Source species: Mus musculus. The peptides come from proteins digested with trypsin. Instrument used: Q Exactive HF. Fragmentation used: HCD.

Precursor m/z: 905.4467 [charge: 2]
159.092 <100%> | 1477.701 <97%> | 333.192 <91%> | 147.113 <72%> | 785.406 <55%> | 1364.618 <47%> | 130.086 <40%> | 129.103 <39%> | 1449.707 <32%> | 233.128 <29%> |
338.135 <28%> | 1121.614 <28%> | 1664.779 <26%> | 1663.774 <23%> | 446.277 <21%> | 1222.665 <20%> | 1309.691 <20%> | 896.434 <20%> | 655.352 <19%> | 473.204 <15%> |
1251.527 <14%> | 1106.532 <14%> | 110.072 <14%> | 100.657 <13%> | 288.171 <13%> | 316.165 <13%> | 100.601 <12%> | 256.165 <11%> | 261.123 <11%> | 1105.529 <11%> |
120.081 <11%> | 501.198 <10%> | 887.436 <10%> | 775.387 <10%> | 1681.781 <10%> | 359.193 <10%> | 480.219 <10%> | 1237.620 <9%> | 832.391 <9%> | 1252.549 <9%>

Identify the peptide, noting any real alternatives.
[Gln->pyro-Glu]-QEPYSTGYREGLLWK (0.99)

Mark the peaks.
{"129.103": "y1-H2O", "130.086": "y1-NH3", "147.113": "y1", "159.092": "imm(W)", "233.128": "int. PY-CO", "261.123": "int. PY", "316.165": "y2-NH3", "333.192": "y2", "338.135": "b3", "446.277": "y3", "473.204": "a4", "501.198": "b4", "655.352": "y11(2+)", "785.406": "y13(2+)", "832.391": "b14(2+)", "896.434": "p-H2O(2+)", "1121.614": "y9", "1222.665": "y10", "1251.527": "b11", "1309.691": "y11", "1364.618": "b12", "1449.707": "a13", "1477.701": "b13", "1663.774": "b14", "1664.779": "b14 13C"}

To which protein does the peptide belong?
ArfGAP with dual PH domains 1 (Adap1, E9PY16), residues 124 to 138.